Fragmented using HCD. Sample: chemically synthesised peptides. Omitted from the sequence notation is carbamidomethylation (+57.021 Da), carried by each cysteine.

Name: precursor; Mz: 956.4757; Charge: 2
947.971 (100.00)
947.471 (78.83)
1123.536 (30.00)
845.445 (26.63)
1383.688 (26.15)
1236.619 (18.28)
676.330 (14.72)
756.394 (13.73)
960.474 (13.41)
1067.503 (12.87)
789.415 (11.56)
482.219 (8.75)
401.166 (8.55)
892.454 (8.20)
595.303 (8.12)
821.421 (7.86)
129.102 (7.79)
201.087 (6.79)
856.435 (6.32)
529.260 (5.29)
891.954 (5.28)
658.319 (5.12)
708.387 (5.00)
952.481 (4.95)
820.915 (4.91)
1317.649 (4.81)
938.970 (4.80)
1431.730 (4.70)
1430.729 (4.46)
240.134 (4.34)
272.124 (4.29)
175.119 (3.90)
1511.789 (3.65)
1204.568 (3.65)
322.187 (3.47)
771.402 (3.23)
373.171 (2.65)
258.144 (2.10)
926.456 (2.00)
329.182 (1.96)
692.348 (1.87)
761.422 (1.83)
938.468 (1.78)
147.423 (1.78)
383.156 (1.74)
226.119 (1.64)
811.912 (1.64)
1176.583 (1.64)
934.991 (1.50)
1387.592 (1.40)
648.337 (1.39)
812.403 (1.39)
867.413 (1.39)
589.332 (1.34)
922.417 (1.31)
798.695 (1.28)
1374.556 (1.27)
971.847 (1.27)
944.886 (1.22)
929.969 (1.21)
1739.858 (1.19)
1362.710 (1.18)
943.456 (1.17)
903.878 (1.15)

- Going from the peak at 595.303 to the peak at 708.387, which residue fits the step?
  The spacing of 113.084 matches leucine or isoleucine (L/I), whose residue mass is 113.084.

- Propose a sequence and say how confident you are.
  EAAEKFIYDHLLCFR [confident]

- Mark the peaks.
  y1 = 175.119, y2 = 322.187, y3 = 482.219, y4 = 595.303, y5 = 708.387, y6 = 845.445, y7 = 960.474, y8 = 1123.536, y9 = 1236.619, y10 = 1383.688, y10^2 = 692.348, y11 = 1511.789, y11^2 = 756.394, y12^2 = 820.915, y13^2 = 856.435, y14^2 = 891.954, b2 = 201.087, b3 = 272.124, b4 = 401.166, b5 = 529.260, b6 = 676.330, b7 = 789.415, b8 = 952.481, b9 = 1067.503, b10 = 1204.568, b11 = 1317.649, b12 = 1430.729, y12-H2O^2 = 811.912, y12-NH3^2 = 812.403, b4-H2O = 383.156, b6-H2O = 658.319, b7-H2O = 771.402, a4 = 373.171, a6 = 648.337, a7 = 761.422, prec-H2O^2 = 947.471, int. EK-H2O = 240.134, int. EK = 258.144, int. AEK = 329.182, y12^2 iso1 = 821.421, y14^2 iso1 = 892.454, prec-H2O^2 iso1 = 947.971, b12 iso1 = 1431.730

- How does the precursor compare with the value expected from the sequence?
  Computed m/z 956.4747, giving +1.0 ppm error.

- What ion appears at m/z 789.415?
  The ion b7 gives the peak at m/z 789.415; it corresponds to the first 7 residues (EAAEKFI), charge 1+.

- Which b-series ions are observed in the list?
  b2, b3, b4, b5, b6, b7, b8, b9, b10, b11 and b12.